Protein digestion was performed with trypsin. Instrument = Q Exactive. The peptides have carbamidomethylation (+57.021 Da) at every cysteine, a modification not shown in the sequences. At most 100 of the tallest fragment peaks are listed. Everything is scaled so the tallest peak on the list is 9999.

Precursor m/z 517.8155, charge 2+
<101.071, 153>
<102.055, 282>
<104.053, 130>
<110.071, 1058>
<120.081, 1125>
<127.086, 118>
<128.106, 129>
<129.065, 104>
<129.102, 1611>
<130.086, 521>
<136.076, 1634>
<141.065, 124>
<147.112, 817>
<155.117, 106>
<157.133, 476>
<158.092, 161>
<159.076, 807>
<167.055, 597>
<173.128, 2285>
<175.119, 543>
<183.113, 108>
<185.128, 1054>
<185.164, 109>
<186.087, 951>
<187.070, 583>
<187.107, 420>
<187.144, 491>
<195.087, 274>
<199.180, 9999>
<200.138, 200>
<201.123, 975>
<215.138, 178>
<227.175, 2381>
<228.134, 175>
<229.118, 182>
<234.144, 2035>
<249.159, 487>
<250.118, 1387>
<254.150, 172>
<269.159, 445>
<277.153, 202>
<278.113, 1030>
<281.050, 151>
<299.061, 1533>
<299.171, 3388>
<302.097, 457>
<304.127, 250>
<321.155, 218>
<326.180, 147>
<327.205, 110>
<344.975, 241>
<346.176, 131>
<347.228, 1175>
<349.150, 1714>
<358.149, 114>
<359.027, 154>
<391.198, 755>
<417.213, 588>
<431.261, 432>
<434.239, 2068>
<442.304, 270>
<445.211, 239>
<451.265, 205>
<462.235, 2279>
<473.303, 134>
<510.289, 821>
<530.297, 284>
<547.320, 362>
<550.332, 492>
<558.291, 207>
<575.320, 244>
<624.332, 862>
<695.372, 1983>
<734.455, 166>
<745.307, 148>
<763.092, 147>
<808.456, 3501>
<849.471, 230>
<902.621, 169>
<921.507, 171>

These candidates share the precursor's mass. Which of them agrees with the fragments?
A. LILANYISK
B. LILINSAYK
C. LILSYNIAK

LILANYISK, candidate A. Matched b and y ions: 8 for A, 4 for B and 4 for C.

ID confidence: high, 99%
Explained peaks: 129.10 -> y1-H2O+, 130.09 -> y1-NH3+, 136.08 -> imm(Y), 147.11 -> y1+, 157.13 -> int(LA-CO), 158.09 -> int(AN-CO), 173.13 -> int(IS-CO), 183.11 -> int(IS-H2O), 185.13 -> int(LA), 186.09 -> int(AN), 199.18 -> a2+, 201.12 -> int(IS), 227.18 -> b2+, 234.14 -> y2+, 249.16 -> int(YI-CO), 250.12 -> int(NY-CO), 277.15 -> int(YI), 278.11 -> int(NY), 299.17 -> int(LAN), 347.23 -> y3+, 349.15 -> int(ANY), 391.20 -> int(NYI), 462.24 -> int(LANY), 510.29 -> y4+, 624.33 -> y5+, 695.37 -> y6+, 808.46 -> y7+